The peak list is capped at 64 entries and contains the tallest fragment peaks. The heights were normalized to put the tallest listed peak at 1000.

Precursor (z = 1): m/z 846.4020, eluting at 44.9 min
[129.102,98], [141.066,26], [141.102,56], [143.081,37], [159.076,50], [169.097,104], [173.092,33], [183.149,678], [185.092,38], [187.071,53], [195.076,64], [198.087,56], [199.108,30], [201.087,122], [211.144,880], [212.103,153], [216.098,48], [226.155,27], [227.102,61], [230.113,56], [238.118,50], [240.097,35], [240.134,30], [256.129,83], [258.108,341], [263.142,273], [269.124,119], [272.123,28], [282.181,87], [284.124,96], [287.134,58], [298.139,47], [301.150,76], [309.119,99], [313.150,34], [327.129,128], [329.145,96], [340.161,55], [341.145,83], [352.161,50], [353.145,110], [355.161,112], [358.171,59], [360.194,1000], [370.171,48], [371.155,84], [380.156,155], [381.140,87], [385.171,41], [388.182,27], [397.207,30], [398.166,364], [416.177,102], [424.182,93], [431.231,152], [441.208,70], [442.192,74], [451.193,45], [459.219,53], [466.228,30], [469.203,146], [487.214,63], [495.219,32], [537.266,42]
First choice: AEGASAPLM
Match confidence: 99%
Molecular formula: C35H59N9O13S; Theoretical neutral mass: 845.3953 Da; Precursor mass error: -0.7 ppm; Share of listed intensity explained: 43%; Protein's organism: Homo sapiens; Observed mass: 845.395 Da; Residues the ladder does not order: A1-E2, L8-M9
Assigned peaks: 173.09 -> a2 | 198.09 -> int(GAS-H2O) | 201.09 -> b2 | 216.10 -> int(GAS) | 230.11 -> a3 | 238.12 -> int(SAP-H2O) | 256.13 -> int(SAP) | 258.11 -> b3 | 263.14 -> y2 | 282.18 -> int(APL) | 287.13 -> int(GASA) | 301.15 -> a4 | 329.15 -> b4 | 360.19 -> y3 | 388.18 -> a5 | 398.17 -> b5-H2O | 416.18 -> b5 | 431.23 -> y4 | 459.22 -> a6 | 469.20 -> b6-H2O | 487.21 -> b6

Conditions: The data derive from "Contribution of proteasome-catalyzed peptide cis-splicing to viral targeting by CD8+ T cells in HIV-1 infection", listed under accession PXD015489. Organism(s): Homo sapiens. Sample conditions: strain: C8166; material: T cell line cells; treatment: uninfected; extract: HLA class I-bound peptides (W6/32 immunoprecipitation). Proteolytic digestion was not part of the sample preparation. Source instrument: Orbitrap Fusion Lumos.